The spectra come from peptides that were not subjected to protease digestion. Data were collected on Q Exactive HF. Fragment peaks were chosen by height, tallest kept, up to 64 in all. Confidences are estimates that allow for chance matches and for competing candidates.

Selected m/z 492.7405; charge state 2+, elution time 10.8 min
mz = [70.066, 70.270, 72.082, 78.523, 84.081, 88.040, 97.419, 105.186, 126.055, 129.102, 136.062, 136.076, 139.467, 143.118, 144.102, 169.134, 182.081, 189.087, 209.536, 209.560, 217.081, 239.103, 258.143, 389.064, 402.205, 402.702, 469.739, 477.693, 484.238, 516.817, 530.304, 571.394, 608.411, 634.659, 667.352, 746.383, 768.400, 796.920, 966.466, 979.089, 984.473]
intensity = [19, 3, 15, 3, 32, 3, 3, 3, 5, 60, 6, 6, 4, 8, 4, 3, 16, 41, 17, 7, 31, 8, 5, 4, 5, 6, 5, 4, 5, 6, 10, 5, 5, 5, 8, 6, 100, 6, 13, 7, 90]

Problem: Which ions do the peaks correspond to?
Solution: 768.400 y7; 984.473 precursor; 189.087 a2; 84.081 imm. K-NH3; 217.081 b2; 182.081 y1; 239.103 y2; 667.352 y6; 136.076 imm. Y; 746.383 b7; 402.205 b8++

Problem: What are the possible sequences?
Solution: {"SETGRSKGY": 0.99}

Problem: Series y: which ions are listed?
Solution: y1, y2, y6 and y7.

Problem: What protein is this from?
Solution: RNA-binding protein 39 (RBM39, Q14498), residues 285 to 293.

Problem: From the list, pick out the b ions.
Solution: b2, b7 and b8.

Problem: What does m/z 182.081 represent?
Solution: It is y1 at m/z 182.081: the last residue (Y), charge 1+.